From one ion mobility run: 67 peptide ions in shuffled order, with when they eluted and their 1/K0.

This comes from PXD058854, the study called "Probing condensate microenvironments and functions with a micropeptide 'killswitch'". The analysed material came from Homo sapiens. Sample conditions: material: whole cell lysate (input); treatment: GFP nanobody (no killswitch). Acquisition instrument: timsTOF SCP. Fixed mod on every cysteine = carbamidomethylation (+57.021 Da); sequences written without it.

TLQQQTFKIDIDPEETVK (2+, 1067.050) RT 39.9 min; 1/K0 = 1.228
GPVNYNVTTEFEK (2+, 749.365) RT 32.7 min; 1/K0 = 1.013
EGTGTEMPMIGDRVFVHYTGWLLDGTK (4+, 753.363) RT 55.1 min; 1/K0 = 0.975
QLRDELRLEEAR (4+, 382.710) RT 24.4 min; 1/K0 = 0.730
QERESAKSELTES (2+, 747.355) RT 11.9 min; 1/K0 = 0.975
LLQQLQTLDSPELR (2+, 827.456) RT 42.2 min; 1/K0 = 1.106
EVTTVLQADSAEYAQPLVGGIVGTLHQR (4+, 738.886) RT 53.5 min; 1/K0 = 1.006
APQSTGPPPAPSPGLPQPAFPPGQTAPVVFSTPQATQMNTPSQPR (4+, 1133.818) RT 48.8 min; 1/K0 = 1.244
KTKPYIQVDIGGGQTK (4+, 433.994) RT 24.0 min; 1/K0 = 0.765
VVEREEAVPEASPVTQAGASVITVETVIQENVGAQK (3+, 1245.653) RT 56.0 min; 1/K0 = 1.252
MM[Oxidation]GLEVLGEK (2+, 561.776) RT 33.9 min; 1/K0 = 0.847
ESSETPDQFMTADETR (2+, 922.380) RT 28.3 min; 1/K0 = 1.083
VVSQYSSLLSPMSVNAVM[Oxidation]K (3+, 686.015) RT 43.7 min; 1/K0 = 0.970
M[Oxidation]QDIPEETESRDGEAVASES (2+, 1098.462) RT 21.6 min; 1/K0 = 1.181
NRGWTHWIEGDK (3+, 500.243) RT 27.5 min; 1/K0 = 0.763
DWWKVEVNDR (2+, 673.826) RT 35.5 min; 1/K0 = 0.975
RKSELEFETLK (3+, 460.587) RT 24.3 min; 1/K0 = 0.828
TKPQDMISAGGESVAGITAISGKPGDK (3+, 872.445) RT 37.2 min; 1/K0 = 1.126
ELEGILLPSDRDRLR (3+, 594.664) RT 35.6 min; 1/K0 = 0.873
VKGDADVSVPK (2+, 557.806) RT 15.1 min; 1/K0 = 0.904
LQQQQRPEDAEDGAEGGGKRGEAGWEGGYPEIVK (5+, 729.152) RT 28.5 min; 1/K0 = 0.993
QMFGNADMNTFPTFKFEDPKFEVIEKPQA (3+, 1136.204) RT 51.1 min; 1/K0 = 1.114
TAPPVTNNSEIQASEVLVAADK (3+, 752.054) RT 39.5 min; 1/K0 = 0.987
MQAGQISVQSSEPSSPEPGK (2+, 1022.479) RT 24.3 min; 1/K0 = 1.211
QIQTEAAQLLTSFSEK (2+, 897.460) RT 48.8 min; 1/K0 = 1.120
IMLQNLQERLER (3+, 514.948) RT 35.7 min; 1/K0 = 0.808
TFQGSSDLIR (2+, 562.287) RT 26.2 min; 1/K0 = 0.909
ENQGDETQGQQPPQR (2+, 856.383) RT 11.1 min; 1/K0 = 1.021
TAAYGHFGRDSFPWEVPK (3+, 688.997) RT 38.4 min; 1/K0 = 0.944
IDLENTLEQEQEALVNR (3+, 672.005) RT 46.9 min; 1/K0 = 0.901
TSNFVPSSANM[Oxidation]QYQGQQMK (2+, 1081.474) RT 30.1 min; 1/K0 = 1.198
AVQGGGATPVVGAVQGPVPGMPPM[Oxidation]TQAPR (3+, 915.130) RT 39.1 min; 1/K0 = 1.110
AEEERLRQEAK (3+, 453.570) RT 11.2 min; 1/K0 = 0.719
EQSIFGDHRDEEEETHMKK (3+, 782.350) RT 17.2 min; 1/K0 = 0.972
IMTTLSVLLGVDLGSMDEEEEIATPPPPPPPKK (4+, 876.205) RT 61.1 min; 1/K0 = 1.115
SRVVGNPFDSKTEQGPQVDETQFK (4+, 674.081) RT 30.4 min; 1/K0 = 0.941
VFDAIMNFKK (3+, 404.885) RT 36.5 min; 1/K0 = 0.739
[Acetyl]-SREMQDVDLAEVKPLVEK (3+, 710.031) RT 39.9 min; 1/K0 = 0.984
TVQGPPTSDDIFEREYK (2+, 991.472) RT 31.6 min; 1/K0 = 1.161
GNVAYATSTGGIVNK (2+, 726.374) RT 22.8 min; 1/K0 = 1.012
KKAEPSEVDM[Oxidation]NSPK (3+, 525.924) RT 12.7 min; 1/K0 = 0.813
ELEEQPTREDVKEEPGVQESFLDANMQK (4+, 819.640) RT 33.8 min; 1/K0 = 1.055
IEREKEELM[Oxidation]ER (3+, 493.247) RT 11.6 min; 1/K0 = 0.797
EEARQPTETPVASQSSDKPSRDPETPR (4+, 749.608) RT 14.6 min; 1/K0 = 0.971
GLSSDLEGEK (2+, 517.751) RT 19.3 min; 1/K0 = 0.841
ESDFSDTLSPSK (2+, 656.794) RT 24.2 min; 1/K0 = 0.938
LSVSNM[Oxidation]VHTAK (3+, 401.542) RT 23.6 min; 1/K0 = 0.698
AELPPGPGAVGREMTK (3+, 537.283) RT 27.0 min; 1/K0 = 0.887
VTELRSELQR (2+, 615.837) RT 18.1 min; 1/K0 = 0.954
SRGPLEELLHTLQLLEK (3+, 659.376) RT 62.6 min; 1/K0 = 0.920
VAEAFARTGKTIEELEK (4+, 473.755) RT 29.9 min; 1/K0 = 0.815
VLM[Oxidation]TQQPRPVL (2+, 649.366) RT 29.3 min; 1/K0 = 0.954
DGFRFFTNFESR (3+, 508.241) RT 44.4 min; 1/K0 = 0.763
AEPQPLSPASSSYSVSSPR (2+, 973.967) RT 28.1 min; 1/K0 = 1.216
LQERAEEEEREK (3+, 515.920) RT 10.9 min; 1/K0 = 0.817
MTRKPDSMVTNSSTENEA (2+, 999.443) RT 15.3 min; 1/K0 = 1.143
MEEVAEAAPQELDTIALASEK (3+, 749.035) RT 45.1 min; 1/K0 = 1.029
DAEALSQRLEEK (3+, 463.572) RT 22.7 min; 1/K0 = 0.738
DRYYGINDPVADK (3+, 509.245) RT 26.2 min; 1/K0 = 0.765
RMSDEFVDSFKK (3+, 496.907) RT 27.1 min; 1/K0 = 0.801
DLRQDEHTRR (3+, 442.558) RT 10.6 min; 1/K0 = 0.725
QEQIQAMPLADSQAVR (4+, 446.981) RT 31.1 min; 1/K0 = 0.760
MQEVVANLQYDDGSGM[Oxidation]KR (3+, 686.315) RT 27.3 min; 1/K0 = 0.927
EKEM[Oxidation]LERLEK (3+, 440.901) RT 28.1 min; 1/K0 = 0.740
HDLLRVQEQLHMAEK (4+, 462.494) RT 28.4 min; 1/K0 = 0.760
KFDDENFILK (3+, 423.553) RT 33.8 min; 1/K0 = 0.729
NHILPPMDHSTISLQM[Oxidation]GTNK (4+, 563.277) RT 36.0 min; 1/K0 = 0.830